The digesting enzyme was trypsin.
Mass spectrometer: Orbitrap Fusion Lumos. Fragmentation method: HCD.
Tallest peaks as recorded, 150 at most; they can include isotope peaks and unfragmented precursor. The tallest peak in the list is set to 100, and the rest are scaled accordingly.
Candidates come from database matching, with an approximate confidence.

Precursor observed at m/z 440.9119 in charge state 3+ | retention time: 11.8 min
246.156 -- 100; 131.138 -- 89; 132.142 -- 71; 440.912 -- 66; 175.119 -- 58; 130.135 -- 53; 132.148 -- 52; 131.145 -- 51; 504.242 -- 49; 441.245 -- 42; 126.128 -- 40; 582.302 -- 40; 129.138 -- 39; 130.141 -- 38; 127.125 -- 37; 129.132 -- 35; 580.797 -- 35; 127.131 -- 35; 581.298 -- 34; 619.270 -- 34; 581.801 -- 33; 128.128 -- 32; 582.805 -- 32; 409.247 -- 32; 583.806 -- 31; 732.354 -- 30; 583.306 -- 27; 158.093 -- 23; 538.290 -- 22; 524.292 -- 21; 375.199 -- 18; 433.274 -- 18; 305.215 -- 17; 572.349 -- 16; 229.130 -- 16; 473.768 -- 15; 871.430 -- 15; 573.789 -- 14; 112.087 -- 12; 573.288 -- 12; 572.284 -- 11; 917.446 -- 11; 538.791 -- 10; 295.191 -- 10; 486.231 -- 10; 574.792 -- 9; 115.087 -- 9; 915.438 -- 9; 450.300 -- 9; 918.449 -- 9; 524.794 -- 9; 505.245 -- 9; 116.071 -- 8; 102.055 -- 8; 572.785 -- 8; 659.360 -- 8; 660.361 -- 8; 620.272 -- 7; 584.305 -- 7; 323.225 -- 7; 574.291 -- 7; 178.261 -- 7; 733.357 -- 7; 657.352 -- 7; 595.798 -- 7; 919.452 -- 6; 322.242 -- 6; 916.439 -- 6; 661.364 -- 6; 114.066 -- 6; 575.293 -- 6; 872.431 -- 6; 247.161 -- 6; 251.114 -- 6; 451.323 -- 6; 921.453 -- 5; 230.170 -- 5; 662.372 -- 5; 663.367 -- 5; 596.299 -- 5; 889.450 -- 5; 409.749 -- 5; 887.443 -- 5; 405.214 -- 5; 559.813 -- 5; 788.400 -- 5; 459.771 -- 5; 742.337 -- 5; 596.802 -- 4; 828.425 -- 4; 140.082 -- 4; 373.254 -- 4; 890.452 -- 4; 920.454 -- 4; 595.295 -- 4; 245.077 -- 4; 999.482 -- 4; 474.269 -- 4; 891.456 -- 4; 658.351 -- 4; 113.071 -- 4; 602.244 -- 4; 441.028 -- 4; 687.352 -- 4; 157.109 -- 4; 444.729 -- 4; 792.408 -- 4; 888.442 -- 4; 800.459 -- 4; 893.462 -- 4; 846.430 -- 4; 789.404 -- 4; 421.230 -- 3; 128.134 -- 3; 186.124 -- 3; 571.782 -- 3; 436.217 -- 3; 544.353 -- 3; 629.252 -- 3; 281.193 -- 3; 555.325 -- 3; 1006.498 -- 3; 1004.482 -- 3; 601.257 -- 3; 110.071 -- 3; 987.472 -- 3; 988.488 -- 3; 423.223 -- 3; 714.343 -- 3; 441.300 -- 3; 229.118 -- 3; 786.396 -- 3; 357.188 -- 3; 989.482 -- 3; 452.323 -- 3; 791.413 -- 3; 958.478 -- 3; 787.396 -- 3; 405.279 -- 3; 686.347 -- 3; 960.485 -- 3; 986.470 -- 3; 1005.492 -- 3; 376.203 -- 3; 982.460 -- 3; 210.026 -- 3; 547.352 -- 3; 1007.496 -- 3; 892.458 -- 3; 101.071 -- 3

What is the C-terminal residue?
Residue: arginine (R).

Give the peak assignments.
| m/z | ion |
|---|---|
| 101.07 | immonium Q |
| 102.06 | immonium E |
| 112.09 | immonium R-NH3 |
| 126.13 | reporter ion |
| 127.13 | reporter ion |
| 127.13 | reporter ion |
| 128.13 | reporter ion |
| 128.13 | reporter ion |
| 129.13 | reporter ion |
| 129.14 | reporter ion |
| 130.14 | reporter ion |
| 130.14 | reporter ion |
| 131.14 | reporter ion |
| 131.15 | reporter ion |
| 132.14 | reporter ion |
| 132.15 | reporter ion |
| 157.11 | y1-H2O+ |
| 158.09 | y1-NH3+ |
| 175.12 | y1+ |
| 229.12 | internal-LD |
| 229.13 | y2-NH3+ |
| 245.08 | internal-DE |
| 246.16 | y2+ |
| 247.16 | y2+ iso1 |
| 295.19 | b2++ |
| 305.22 | cleaved tag |
| 357.19 | y3-H2O+ |
| 375.20 | y3+ |
| 376.20 | y3+ iso1 |
| 405.28 | a1+ |
| 409.25 | b4++ |
| 409.75 | b4++ iso1 |
| 433.27 | b1+ |
| 436.22 | y7-NH3++ |
| 440.91 | p+++ |
| 441.25 | p+++ iso1 |
| 444.73 | y7++ |
| 473.77 | b5++ |
| 474.27 | b5++ iso1 |
| 486.23 | y4-H2O+ |
| 504.24 | y4+ |
| 505.25 | y4+ iso1 |
| 538.29 | b6++ |
| 538.79 | b6++ iso1 |
| 572.35 | b2-NH3+ |
| 601.26 | y5-H2O+ |
| 602.24 | y5-NH3+ |
| 619.27 | y5+ |
| 620.27 | y5+ iso1 |
| 714.34 | y6-H2O+ |
| 732.35 | y6+ |
| 733.36 | y6+ iso1 |
| 800.46 | b4-NH3+ |
| 871.43 | y7-NH3+ |
| 872.43 | y7-NH3+ iso1 |

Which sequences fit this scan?
1. [TMTpro]-QRLDEEAR, confident, 99%

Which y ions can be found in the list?
y1, y2, y3, y4, y5, y6 and y7.

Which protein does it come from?
Neurofilament heavy polypeptide (Nefh, P19246), residues 181 to 188.

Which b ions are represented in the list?
b1, b2, b4, b5 and b6.